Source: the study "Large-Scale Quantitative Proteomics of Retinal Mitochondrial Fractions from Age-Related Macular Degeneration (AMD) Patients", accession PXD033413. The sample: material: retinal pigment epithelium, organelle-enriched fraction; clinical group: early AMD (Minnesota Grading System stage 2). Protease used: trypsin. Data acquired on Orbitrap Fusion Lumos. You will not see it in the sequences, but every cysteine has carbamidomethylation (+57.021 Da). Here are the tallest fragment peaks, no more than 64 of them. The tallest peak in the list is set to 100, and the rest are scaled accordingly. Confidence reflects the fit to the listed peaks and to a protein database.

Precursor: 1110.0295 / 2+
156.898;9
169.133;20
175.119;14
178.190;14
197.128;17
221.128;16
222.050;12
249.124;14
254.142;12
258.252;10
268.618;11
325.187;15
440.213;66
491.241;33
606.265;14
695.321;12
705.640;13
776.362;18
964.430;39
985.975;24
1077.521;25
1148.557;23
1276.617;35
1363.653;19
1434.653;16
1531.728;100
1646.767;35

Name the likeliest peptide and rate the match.
TFPVQDPASGAALGMVADCGVR - 0.99

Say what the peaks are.
1531.728 (y16), 440.213 (int(PVQD)), 964.430 (y9), 1276.617 (y13), 1646.767 (y17), 491.241 (y4), 1077.521 (y10), 985.975 (y20(2+)), 1148.557 (y11), 169.133 (int(PV-CO)), 1363.653 (y14), 197.128 (int(PV)), 221.128 (a2), 325.187 (int(PVQ)), 606.265 (y5), 249.124 (b2), 175.119 (y1)

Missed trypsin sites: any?
None.

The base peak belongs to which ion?
m/z 1531.728 is y16: the last 16 residues (PASGAALGMVADCGVR), charge 1+.

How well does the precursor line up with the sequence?
The calculated value is m/z 1110.0328, and the resulting error is -3.0 ppm.